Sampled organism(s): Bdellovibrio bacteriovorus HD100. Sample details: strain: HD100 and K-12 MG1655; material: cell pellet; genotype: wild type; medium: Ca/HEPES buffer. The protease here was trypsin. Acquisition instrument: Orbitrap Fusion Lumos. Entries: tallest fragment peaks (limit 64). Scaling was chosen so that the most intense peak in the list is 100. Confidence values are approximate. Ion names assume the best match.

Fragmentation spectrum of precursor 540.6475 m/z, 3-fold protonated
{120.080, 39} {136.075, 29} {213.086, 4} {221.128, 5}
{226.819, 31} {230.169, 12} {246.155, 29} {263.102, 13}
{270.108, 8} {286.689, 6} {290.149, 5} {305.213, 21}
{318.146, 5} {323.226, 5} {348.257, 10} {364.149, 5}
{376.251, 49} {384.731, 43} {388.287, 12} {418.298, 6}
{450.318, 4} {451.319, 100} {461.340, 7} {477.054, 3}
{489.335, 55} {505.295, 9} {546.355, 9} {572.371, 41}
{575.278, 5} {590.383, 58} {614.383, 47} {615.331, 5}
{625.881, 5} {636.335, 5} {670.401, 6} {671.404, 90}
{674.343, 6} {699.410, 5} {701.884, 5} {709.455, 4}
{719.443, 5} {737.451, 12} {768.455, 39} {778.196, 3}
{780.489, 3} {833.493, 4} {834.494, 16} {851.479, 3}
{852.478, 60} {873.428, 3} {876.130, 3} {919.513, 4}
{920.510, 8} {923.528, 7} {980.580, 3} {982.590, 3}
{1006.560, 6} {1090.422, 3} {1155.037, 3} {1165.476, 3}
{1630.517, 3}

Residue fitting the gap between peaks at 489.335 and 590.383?
Measured gap 101.048 versus residue mass 101.048: a match to threonine (T).

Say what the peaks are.
451.32 → y1
614.38 → y2
671.40 → y3
768.46 → y4
384.73 → y4 2+
376.25 → b1
489.34 → b2
590.38 → b3
737.45 → b4
852.48 → b5
1006.56 → b7
572.37 → b3-H2O
719.44 → b4-H2O
348.26 → a1
461.34 → a2
709.46 → a4
213.09 → internal DP
263.10 → internal FD
270.11 → internal DPG
318.15 → internal PGY
364.15 → internal TFD
120.08 → F immonium
136.08 → Y immonium
305.21 → whole tag

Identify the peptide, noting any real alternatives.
{"[+304.2071]-AITFDPGYK[+304.2071]": "very high, 99%"}